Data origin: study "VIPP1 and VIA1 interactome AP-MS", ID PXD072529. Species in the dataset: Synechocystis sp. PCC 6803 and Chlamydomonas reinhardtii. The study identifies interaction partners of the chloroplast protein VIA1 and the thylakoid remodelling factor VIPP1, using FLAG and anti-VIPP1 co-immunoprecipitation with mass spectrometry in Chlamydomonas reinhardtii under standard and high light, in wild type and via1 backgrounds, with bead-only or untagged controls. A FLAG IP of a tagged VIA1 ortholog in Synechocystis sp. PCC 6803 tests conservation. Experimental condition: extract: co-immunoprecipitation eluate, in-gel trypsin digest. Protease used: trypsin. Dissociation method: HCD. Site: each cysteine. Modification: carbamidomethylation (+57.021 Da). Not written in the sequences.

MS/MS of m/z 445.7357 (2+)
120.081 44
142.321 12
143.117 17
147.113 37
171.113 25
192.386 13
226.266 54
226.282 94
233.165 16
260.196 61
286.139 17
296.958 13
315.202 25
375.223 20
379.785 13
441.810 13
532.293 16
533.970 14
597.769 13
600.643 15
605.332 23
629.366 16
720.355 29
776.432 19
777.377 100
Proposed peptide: LGDMVDIK
How sure: near certain
Precursor mass error: -1.2 ppm
Share of listed intensity explained: 46%
Protein: Ribosomal protein L21 (CHLRE_06g278135v5, A0A2K3DNY1)
Location: 36-43
Taxon: Chlamydomonas reinhardtii
Order not shown by the fragments: M4-V5
Annotation:
- y7, 777.377
- y2, 260.196
- y1, 147.113
- y6, 720.355
- b2, 171.113
- y5, 605.332
- y3, 375.223
- a2, 143.117
- b3, 286.139